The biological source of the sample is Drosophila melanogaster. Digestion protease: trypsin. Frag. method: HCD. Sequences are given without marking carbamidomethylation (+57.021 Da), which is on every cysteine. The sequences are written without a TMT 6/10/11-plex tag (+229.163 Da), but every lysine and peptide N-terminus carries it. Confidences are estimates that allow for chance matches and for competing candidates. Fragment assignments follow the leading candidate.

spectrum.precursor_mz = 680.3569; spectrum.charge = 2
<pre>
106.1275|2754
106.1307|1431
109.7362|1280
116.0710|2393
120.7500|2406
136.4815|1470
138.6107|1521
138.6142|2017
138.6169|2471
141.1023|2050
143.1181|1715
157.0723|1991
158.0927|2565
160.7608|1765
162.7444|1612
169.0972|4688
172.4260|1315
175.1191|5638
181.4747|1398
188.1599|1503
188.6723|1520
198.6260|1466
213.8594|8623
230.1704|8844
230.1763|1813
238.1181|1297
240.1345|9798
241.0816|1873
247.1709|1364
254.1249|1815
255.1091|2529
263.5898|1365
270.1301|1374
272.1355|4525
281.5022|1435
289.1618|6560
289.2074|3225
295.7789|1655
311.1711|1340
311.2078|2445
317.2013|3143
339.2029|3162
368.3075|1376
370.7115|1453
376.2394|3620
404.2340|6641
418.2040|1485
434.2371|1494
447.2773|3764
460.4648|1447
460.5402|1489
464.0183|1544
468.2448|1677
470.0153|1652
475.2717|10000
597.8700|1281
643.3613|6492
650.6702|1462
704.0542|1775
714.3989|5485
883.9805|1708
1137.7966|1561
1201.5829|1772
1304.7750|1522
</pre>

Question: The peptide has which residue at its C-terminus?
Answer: R, arginine.

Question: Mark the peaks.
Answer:
475.2717 → b3
240.1345 → int. APA
230.1704 → tag ion
404.2340 → b2
289.1618 → y2
643.3613 → b5
175.1191 → y1
714.3989 → b6
272.1355 → y2-NH3
447.2773 → a3
376.2394 → a2
289.2074 → a1
339.2029 → int. PAAV
317.2013 → b1
158.0927 → y1-NH3
468.2448 → int. PAAVE
418.2040 → y3
311.1711 → int. APAA

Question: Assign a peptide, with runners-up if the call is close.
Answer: SSAPAAVEENR
Est. probability: 0.99

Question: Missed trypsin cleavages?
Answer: It has none.

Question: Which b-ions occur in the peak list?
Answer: b1, b2, b3, b5 and b6.